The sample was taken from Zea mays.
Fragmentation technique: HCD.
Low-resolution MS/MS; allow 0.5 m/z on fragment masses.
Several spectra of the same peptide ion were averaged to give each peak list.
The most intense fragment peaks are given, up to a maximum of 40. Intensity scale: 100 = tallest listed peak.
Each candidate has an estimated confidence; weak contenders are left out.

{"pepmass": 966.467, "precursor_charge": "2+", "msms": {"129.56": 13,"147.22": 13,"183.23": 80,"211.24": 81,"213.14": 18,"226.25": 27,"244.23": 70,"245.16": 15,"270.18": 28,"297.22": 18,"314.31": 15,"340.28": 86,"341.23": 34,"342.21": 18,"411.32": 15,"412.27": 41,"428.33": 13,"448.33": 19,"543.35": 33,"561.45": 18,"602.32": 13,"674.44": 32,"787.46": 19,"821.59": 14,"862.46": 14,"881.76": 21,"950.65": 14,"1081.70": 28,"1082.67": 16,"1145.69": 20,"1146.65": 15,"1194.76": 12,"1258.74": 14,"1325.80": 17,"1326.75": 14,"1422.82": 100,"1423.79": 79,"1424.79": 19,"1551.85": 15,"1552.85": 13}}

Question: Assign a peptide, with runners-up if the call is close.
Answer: DPGAAMMLAELAM[Oxidation]EAGLPK
Posterior probability: 0.99
Runners-up: -

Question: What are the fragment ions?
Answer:
ion	m/z
y1	147.22
b2	213.14
y2-H2O	226.25
y2	244.23
b3	270.18
y3-NH3	340.28
b5	412.27
b6	543.35
b7	674.44
b8	787.46
y11	1145.69
y11 isotope	1146.65
y12	1258.74

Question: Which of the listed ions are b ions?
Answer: b2, b3, b5, b6, b7 and b8.

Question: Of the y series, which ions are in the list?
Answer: y1, y2, y11 and y12.

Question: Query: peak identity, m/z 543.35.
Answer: m/z 543.35 is labelled b6, which refers to the first 6 residues (DPGAAM), charge 1+.